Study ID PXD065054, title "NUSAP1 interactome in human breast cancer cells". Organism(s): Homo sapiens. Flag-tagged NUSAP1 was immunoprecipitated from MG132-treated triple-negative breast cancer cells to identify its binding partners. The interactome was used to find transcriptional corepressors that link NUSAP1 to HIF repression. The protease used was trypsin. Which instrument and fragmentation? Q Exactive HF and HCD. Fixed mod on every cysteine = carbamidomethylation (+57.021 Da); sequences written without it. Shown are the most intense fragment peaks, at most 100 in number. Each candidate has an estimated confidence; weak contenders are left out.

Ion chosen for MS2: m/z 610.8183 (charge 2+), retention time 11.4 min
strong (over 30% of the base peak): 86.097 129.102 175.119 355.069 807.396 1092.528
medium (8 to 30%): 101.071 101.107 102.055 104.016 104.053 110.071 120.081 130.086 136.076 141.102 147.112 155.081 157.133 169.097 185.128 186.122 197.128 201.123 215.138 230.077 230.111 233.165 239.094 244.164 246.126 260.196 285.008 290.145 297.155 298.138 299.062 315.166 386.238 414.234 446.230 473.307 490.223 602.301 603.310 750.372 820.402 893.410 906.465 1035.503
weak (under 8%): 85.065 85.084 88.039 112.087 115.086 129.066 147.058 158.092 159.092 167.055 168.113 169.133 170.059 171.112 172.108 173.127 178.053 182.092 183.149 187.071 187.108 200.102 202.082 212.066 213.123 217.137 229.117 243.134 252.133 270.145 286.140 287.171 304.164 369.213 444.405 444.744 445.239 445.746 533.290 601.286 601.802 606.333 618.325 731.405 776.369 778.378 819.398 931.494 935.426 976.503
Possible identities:
1. KGEVGFLAEDR: secure, 99%
Modifications: none
Chemical formula: C53H85N15O18
Precursor mass error: +1.9 ppm
Bond coverage: 9 of 10
Source protein: DNA-binding protein SMUBP-2 (IGHMBP2, P38935)
Protein positions: 585-595
Stretches of unproven order: A8-E9
Assignments:
86.097: Imm-L/I
88.039: Imm-D
101.107: a1
102.055: Imm-E
112.087: Imm-R-NH3
120.081: Imm-F
157.133: int LA-CO
158.092: y1-NH3
168.113: b2-H2O
169.097: b2-NH3
175.119: y1
185.128: int LA
186.122: b2
187.071: int GE
201.123: int EV-CO
229.117: int EV
286.140: int GEV
287.171: a3
290.145: y2
297.155: b3-H2O
298.138: b3-NH3
304.164: int VGF
315.166: b3
386.238: a4
414.234: b4
490.223: y4
601.802: precursor-H2O++
602.301: precursor-NH3++
603.310: y5
618.325: b6
731.405: b7
750.372: y6
807.396: y7
906.465: y8
931.494: b9
1035.503: y9
1092.528: y10